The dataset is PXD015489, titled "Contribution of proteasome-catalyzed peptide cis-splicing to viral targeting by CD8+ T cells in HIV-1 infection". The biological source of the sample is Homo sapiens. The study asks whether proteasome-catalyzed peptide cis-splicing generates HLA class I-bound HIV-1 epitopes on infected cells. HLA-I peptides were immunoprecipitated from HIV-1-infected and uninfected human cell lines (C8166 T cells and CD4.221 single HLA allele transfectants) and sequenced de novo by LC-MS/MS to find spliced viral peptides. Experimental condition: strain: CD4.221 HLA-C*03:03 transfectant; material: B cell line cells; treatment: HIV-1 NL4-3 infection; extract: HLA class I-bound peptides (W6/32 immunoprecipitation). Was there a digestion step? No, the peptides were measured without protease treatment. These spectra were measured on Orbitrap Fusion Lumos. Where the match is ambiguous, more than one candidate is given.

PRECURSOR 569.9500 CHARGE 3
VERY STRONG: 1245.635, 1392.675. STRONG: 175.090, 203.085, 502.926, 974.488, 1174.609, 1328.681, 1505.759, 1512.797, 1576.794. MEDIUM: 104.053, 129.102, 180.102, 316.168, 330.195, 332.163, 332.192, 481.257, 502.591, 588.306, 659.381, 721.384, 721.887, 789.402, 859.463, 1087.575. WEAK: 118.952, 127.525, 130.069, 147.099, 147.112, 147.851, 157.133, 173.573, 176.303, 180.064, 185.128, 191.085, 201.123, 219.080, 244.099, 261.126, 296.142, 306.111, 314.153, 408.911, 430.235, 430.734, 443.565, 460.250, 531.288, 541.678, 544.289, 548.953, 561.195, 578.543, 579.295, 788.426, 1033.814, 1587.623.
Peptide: M[Oxidation]ALMASLDAEKAQGQK (moderate) / MALM[Oxidation]ASLDAEKAQGQK (very weak)
Localization is not certain.
Annotation, assuming the first:
m/z 147.112: y1
m/z 332.192: y3
m/z 460.250: y4
m/z 531.288: y5
m/z 659.381: y6
m/z 330.195: y6^2
m/z 788.426: y7
m/z 859.463: y8
m/z 430.235: y8^2
m/z 974.488: y9
m/z 1087.575: y10
m/z 544.289: y10^2
m/z 1174.609: y11
m/z 1245.635: y12
m/z 219.080: b2
m/z 332.163: b3
m/z 129.102: y1-H2O
m/z 579.295: y11-NH3^2
m/z 314.153: b3-H2O
m/z 191.085: a2
m/z 316.168: internal ALM
m/z 104.053: imm(M)